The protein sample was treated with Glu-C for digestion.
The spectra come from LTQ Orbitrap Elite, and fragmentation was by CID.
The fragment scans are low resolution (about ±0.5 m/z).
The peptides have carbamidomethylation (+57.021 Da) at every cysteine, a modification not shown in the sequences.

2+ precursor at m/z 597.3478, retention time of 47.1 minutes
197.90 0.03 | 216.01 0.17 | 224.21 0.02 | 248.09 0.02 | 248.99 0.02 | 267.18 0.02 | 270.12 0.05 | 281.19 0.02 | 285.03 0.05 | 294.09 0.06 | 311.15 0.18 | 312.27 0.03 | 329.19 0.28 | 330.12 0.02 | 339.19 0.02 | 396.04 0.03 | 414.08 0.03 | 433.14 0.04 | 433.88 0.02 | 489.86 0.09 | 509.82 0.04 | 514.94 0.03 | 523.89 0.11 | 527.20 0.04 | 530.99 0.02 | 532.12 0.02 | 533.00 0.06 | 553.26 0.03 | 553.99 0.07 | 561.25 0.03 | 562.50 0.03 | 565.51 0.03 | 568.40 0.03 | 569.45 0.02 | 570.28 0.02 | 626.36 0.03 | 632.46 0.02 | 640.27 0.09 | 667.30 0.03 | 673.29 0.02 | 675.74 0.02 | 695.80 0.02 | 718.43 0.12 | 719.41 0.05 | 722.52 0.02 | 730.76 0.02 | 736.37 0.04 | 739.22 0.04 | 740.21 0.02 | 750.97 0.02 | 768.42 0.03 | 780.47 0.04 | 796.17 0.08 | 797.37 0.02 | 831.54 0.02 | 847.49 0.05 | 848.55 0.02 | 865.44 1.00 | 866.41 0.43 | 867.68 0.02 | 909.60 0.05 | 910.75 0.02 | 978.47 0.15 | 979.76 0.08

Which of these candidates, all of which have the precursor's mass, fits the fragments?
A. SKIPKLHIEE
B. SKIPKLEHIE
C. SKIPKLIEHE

Select C (SKIPKLIEHE). Count the b and y ions that match: 12 for A, 13 for B and 16 for C.

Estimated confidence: confident
Ion assignments: b2 = 216.01, y2 = 285.03, b3-18 = 311.15, b3 = 329.19, y3-18 = 396.04, y3 = 414.08, y7(2+) = 433.14, y8(2+) = 489.86, b9(2+) = 523.89, y4 = 527.20, y5 = 640.27, b6 = 667.30, y6 = 768.42, b7 = 780.47, y7-18 = 847.49, y7-18 iso1 = 848.55, y7 = 865.44, y7 iso1 = 866.41, b8 = 909.60, b8 iso1 = 910.75, y8 = 978.47